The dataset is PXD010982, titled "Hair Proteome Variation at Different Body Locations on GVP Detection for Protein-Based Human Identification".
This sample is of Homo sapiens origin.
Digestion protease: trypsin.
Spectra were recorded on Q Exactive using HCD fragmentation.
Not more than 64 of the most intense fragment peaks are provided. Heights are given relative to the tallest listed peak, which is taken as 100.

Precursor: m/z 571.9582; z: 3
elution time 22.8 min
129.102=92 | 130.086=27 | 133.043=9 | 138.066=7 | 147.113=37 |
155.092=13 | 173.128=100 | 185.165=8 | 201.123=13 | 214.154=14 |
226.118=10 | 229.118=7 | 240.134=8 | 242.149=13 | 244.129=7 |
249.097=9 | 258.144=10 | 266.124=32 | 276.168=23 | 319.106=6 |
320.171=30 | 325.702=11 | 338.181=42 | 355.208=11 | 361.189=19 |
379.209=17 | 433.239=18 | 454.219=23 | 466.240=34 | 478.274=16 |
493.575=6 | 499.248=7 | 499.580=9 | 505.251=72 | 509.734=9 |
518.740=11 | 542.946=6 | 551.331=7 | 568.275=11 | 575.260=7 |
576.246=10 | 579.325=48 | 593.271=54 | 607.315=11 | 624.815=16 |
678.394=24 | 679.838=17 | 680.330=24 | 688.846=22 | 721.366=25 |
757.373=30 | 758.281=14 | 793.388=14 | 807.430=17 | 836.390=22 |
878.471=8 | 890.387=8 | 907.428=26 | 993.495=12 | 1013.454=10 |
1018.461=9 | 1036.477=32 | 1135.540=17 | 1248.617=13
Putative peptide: SLHQLVEADKC(cam)GTQK 0.99
Chemical formula: C71H120N22O25S | Calculated monoisotopic mass: 1712.8516 Da | Explained intensity: 86% | Cleavages seen: 12 of 14 | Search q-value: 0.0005 | Source protein: Keratin, type I cuticular Ha7 (KRT37, O76014) | Position in protein: 198-212 | Taxon: Homo sapiens | Residues whose order the peaks leave open: G12-Q14
Assigned peaks:
129.102=92 [y1-H2O] | 130.086=27 [y1-NH3] | 133.043=9 [C(cam) immonium] | 138.066=7 [?] | 147.113=37 [y1] |
155.092=13 [?] | 173.128=100 [a2] | 185.165=8 [?] | 201.123=13 [b2] | 214.154=14 [int(QL-CO)] |
226.118=10 [?] | 229.118=7 [int(VE)] | 240.134=8 [?] | 242.149=13 [int(QL)] | 244.129=7 [int(DK)] |
249.097=9 [?] | 258.144=10 [y2-NH3] | 266.124=32 [int(HQ)] | 276.168=23 [?] | 319.106=6 [int(C(cam)GT)] |
320.171=30 [b3-H2O] | 325.702=11 [?] | 338.181=42 [b3] | 355.208=11 [?] | 361.189=19 [y6^2] |
379.209=17 [int(LHQ)] | 433.239=18 [y4] | 454.219=23 [y8^2] | 466.240=34 [b4] | 478.274=16 [int(HQLV)] |
493.575=6 [?] | 499.248=7 [?] | 499.580=9 [?] | 505.251=72 [y13^3] | 509.734=9 [y9-H2O^2] |
518.740=11 [y9^2] | 542.946=6 [y14^3] | 551.331=7 [a5] | 568.275=11 [y10^2] | 575.260=7 [y5-H2O] |
576.246=10 [y5-NH3] | 579.325=48 [b5] | 593.271=54 [y5] | 607.315=11 [?] | 624.815=16 [y11^2] |
678.394=24 [b6] | 679.838=17 [y12-H2O^2] | 680.330=24 [y12-NH3^2] | 688.846=22 [y12^2] | 721.366=25 [y6] |
757.373=30 [y13^2] | 758.281=14 [?] | 793.388=14 [?] | 807.430=17 [b7] | 836.390=22 [y7] |
878.471=8 [b8] | 890.387=8 [?] | 907.428=26 [y8] | 993.495=12 [b9] | 1013.454=10 [?] |
1018.461=9 [y9-H2O] | 1036.477=32 [y9] | 1135.540=17 [y10] | 1248.617=13 [y11]